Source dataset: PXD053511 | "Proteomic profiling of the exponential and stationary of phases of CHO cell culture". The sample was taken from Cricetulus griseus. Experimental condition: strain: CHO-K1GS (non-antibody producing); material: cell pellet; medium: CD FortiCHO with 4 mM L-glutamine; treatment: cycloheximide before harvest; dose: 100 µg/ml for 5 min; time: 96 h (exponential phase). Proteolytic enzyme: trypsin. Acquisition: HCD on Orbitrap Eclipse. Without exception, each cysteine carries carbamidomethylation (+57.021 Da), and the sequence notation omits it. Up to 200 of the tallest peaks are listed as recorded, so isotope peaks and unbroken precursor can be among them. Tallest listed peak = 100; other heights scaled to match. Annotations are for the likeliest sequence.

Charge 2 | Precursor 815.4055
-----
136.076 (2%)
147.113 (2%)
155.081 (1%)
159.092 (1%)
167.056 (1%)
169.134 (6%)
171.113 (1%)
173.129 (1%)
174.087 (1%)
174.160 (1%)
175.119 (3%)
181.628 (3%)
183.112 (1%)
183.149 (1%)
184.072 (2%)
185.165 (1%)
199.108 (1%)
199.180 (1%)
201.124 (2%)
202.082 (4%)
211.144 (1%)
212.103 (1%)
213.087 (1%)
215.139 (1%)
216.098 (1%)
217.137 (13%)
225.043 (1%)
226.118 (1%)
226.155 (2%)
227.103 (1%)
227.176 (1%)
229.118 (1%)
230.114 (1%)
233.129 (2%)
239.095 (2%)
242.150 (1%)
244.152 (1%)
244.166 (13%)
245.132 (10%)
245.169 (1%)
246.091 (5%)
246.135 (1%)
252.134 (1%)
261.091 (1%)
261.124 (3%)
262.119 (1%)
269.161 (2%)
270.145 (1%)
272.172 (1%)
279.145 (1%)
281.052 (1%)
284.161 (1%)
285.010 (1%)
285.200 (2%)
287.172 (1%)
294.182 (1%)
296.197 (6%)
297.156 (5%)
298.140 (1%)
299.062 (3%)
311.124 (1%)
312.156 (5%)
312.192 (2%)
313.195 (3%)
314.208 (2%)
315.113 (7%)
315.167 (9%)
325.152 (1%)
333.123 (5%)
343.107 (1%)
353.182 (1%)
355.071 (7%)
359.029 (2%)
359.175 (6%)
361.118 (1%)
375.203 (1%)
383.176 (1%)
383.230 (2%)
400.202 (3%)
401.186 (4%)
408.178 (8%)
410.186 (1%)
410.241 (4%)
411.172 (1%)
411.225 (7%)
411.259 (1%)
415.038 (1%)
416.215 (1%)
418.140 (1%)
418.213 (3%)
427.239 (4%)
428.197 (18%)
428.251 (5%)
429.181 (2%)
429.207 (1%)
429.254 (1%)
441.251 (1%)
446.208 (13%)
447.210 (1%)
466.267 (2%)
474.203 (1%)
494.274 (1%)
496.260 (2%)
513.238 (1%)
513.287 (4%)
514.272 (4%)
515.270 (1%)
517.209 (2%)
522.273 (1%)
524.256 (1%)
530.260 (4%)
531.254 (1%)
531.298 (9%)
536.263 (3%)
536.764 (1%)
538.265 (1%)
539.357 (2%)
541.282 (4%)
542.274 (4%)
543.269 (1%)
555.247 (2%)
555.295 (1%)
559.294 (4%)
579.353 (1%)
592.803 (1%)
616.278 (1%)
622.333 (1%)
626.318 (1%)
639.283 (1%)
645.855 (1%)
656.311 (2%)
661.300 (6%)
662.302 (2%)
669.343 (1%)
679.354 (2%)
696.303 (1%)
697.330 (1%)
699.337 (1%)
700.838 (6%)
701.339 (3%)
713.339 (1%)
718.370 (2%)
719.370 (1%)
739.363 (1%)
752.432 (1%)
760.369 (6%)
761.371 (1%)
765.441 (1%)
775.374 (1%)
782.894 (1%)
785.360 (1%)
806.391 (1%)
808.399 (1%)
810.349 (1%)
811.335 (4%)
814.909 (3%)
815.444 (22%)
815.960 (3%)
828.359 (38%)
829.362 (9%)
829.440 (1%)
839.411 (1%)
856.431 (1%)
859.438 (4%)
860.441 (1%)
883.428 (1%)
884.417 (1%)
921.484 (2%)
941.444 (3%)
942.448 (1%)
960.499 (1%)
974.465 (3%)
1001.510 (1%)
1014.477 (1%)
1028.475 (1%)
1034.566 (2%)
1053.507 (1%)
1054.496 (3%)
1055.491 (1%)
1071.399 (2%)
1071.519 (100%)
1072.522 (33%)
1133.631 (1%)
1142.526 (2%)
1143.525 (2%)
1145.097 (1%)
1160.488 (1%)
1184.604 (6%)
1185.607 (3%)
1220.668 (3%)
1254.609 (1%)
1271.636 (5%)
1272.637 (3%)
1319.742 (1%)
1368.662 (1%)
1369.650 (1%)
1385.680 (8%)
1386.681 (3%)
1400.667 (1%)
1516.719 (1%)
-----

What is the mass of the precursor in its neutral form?
1628.796 Da, the result of (m/z minus 1.00728) times 2.

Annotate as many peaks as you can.
147.11 -> y1 | 173.13 -> internal SL-28 | 174.09 -> internal NS-28 | 183.11 -> internal SL-18 | 183.15 -> internal LP-28 | 184.07 -> internal NS-18 | 201.12 -> internal SL | 202.08 -> internal NS | 211.14 -> internal LP | 213.09 -> internal PD | 217.14 -> a2 | 226.16 -> y2-18 | 244.17 -> y2 | 245.13 -> b2 | 245.17 -> y2 13C | 246.09 -> internal MN | 246.14 -> b2 13C | 297.16 -> internal NSL-18 | 312.16 -> internal PDV | 315.11 -> internal MNS-18 | 315.17 -> internal NSL | 333.12 -> internal MNS | 359.18 -> b3 | 411.23 -> internal PDVV | 416.22 -> y4 | 418.14 -> internal MNGD | 418.21 -> a4 | 428.20 -> b4-18 | 429.18 -> b4-17 | 446.21 -> b4 | 447.21 -> b4 13C | 513.24 -> y5-17 | 530.26 -> y5 | 531.30 -> a5 | 536.26 -> y10^2 | 536.76 -> y10^2 13C | 541.28 -> b5-18 | 559.29 -> b5 | 592.80 -> y11^2 | 656.31 -> internal PDVVMN | 661.30 -> y6 | 662.30 -> y6 13C | 760.37 -> y7 | 761.37 -> y7 13C | 859.44 -> y8 | 860.44 -> y8 13C | 974.47 -> y9 | 1053.51 -> y10-18 | 1054.50 -> y10-17 | 1055.49 -> y10-17 13C | 1071.52 -> y10 | 1072.52 -> y10 13C | 1184.60 -> y11 | 1185.61 -> y11 13C | 1385.68 -> y13 | 1386.68 -> y13 13C | 1516.72 -> y14

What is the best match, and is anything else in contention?
1) IMNSLPDVVMNGDPK (prob. 0.99)
Likely interfering peptide: TPLVSVLLEGPPHSGK/2 at m/z 815.96, with 199.11 -> b2 | 312.19 -> b3 | 411.26 -> b4 | 622.33 -> y6 | 679.35 -> y7 | 808.40 -> y8 | 921.48 -> y9 | 1034.57 -> y10 | 1133.63 -> y11 | 1220.67 -> y12 | 1319.74 -> y13